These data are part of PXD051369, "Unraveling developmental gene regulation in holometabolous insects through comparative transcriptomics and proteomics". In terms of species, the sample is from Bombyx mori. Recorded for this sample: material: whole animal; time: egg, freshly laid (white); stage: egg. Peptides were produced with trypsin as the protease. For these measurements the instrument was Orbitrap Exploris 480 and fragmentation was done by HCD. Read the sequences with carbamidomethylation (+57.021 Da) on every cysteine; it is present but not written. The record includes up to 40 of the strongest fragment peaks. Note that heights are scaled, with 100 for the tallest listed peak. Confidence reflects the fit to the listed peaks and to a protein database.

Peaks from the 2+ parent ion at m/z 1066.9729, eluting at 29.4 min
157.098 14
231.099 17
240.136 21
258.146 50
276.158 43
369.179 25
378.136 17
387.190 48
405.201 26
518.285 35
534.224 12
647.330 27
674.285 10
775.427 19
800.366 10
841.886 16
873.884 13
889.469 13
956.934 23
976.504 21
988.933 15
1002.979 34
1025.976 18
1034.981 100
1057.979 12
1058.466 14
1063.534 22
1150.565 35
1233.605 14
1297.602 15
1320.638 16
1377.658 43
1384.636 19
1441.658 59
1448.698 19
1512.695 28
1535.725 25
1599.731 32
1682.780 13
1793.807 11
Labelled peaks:
276.16	y2
405.20	y3
518.29	y4
647.33	y5
775.43	y6
889.47	y7
976.50	y8
1063.53	y9
1150.57	y10
1297.60	y11
1384.64	y12
258.15	y2-H2O
387.19	y3-H2O
1233.61	y11-CH4SO
1320.64	y12-CH4SO
Rank 1: CAEMSAVSM(+15.99)SSSNKELEEK, 90%
Modifications: oxidation on M9 | Mass error: +11.3 ppm | Intensity explained: 40% | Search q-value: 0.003 | Protein: Low molecular mass lipoprotein PBMHPC-23 (P09338) | Protein positions: 18-36 | Neutral mass: 2131.931 Da | Order not shown by the fragments: C1-V7, E18-K19